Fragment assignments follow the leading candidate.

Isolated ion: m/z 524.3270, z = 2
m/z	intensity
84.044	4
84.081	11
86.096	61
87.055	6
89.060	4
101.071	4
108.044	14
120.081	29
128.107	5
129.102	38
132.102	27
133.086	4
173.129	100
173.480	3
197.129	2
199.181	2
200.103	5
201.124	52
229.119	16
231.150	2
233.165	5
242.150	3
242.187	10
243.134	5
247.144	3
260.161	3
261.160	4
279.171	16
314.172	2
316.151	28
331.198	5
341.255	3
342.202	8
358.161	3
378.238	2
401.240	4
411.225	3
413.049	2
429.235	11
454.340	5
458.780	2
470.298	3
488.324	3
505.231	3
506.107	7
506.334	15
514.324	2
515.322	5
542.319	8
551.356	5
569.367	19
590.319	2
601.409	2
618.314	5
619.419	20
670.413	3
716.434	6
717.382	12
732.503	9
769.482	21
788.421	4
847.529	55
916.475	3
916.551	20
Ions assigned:
173.129,a2
86.096,L/I immonium
847.529,y7
201.124,b2
120.081,F immonium
316.151,b3
132.102,y1
769.482,b7
619.419,y5
916.551,b8
279.171,y2
229.119,internal-LD
506.334,y4
429.235,b4
84.081,K-NH3 immonium
242.187,internal-LK
732.503,y6
542.319,b5
342.202,internal-LDL
454.340,internal-LLKV
515.322,precursor-H2O++
261.160,y2-H2O
401.240,a4
488.324,y4-H2O
247.144,internal-VF
411.225,b4-H2O
670.413,b6
470.298,internal-DLLK
341.255,internal-LKV
458.780,b8++
514.324,a5
378.238,y3
Best match: SLDLLKVFL (prob. 99%)
Chemical formula: C51H86N10O13 | Precursor error: +1.8 ppm | Explained intensity: 75% | Bond coverage: 7 of 8 | From protein: GTP-binding protein 2 (GTPBP2, Q9BX10) | Position in protein: 381-389 | Taxon: Homo sapiens | Measured neutral mass: 1046.639 Da | Order not fixed by the main ion series: S1-L2

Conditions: The biological source of the sample is Homo sapiens. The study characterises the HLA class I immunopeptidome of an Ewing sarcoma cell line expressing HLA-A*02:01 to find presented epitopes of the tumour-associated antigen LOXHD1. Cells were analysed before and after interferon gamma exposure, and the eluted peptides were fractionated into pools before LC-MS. The sample: run type: fraction series; strain: SK-N-MC expressing HLA-A*02:01; material: cells; health: Ewing sarcoma; treatment: interferon gamma; dose: 100 IU/mL; time: 24 h; extract: HLA class I peptides (bb7.2 immunoprecipitation); fraction: 6. The spectra come from peptides that were not subjected to protease digestion. The instrument was Orbitrap Fusion, and the fragmentation method was HCD.